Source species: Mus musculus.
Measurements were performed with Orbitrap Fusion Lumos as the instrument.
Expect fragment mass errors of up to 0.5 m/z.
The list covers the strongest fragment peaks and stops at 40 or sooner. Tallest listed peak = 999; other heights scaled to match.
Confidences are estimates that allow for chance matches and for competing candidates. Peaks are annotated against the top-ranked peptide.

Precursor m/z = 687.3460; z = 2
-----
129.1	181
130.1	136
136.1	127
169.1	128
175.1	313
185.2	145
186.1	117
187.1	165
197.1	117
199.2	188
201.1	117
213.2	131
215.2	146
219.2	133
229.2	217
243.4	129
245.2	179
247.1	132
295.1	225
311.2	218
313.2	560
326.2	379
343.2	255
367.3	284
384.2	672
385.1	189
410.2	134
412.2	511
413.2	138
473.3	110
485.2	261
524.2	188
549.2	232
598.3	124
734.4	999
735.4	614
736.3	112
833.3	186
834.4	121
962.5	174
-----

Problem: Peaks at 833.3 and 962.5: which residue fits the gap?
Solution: The residue mass of glutamate (E) is 129.0, which matches the gap of 129.2.

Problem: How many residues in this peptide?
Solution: 12 amino acid residues.

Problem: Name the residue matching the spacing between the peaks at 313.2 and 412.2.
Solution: The peaks are 99.0 apart, matching valine (V) with residue mass 99.1.

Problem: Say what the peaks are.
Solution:
- y1, 175.1
- y3, 343.2
- y6, 734.4
- y7, 833.3
- y8, 962.5
- b2, 199.2
- b3, 313.2
- b4, 412.2
- y2-17, 229.2
- y4-17, 473.3
- b3-18, 295.1
- b5-17, 524.2
- a4, 384.2
- b4 M+1, 413.2
- y6 M+1, 735.4
- y7 M+1, 834.4

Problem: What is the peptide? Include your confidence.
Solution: [Ammonia-loss]-QSNVEVPFFPAR, probability 99%

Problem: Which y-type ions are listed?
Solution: y1, y3, y6, y7 and y8.

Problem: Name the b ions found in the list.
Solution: b2, b3 and b4.

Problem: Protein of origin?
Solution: Iron-responsive element-binding protein 2 (Ireb2, Q811J3), residues 74 to 85.